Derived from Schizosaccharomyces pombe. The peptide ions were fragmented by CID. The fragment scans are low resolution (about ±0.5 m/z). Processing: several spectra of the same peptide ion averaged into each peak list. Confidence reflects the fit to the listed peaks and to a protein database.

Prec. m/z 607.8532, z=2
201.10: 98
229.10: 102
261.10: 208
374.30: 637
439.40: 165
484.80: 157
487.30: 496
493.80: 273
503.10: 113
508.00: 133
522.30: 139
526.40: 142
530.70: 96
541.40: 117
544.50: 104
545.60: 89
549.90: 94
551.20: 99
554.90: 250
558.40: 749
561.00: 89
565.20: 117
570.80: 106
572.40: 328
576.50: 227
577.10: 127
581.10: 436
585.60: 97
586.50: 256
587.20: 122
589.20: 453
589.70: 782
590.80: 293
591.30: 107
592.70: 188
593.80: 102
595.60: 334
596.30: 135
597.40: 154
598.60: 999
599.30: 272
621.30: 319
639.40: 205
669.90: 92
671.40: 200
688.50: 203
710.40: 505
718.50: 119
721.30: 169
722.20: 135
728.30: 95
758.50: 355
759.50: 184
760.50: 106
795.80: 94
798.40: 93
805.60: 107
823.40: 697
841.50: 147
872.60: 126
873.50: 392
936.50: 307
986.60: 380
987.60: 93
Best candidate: EVLDSIAILNK (very strong, 99%)
PTMs: none | Molecular formula: C54H95N13O18 | Theoretical neutral mass: 1213.6918 Da | From protein: Transcription initiation factor IIF subunit beta (tfg2, O94424) | Position in protein: 228-238 | Order taken from the database: E1-V2, N10-K11
Matched peaks:
201.10: 98 (a2)
229.10: 102 (b2)
261.10: 208 (y2)
374.30: 637 (y3)
439.40: 165 (none)
484.80: 157 (none)
487.30: 496 (y4)
493.80: 273 (y9^2+)
503.10: 113 (none)
508.00: 133 (none)
522.30: 139 (none)
526.40: 142 (none)
530.70: 96 (none)
541.40: 117 (none)
544.50: 104 (none)
545.60: 89 (none)
549.90: 94 (none)
551.20: 99 (none)
554.90: 250 (none)
558.40: 749 (y5)
561.00: 89 (none)
565.20: 117 (none)
570.80: 106 (none)
572.40: 328 (none)
576.50: 227 (none)
577.10: 127 (none)
581.10: 436 (none)
585.60: 97 (none)
586.50: 256 (none)
587.20: 122 (none)
589.20: 453 (none)
589.70: 782 (none)
590.80: 293 (none)
591.30: 107 (none)
592.70: 188 (none)
593.80: 102 (none)
595.60: 334 (none)
596.30: 135 (none)
597.40: 154 (none)
598.60: 999 (precursor-18^2+)
599.30: 272 (none)
621.30: 319 (none)
639.40: 205 (b6-18)
669.90: 92 (none)
671.40: 200 (y6)
688.50: 203 (none)
710.40: 505 (b7-18)
718.50: 119 (none)
721.30: 169 (none)
722.20: 135 (none)
728.30: 95 (b7)
758.50: 355 (y7)
759.50: 184 (y7 iso1)
760.50: 106 (none)
795.80: 94 (none)
798.40: 93 (none)
805.60: 107 (none)
823.40: 697 (none)
841.50: 147 (b8)
872.60: 126 (none)
873.50: 392 (y8)
936.50: 307 (none)
986.60: 380 (y9)
987.60: 93 (y9 iso1)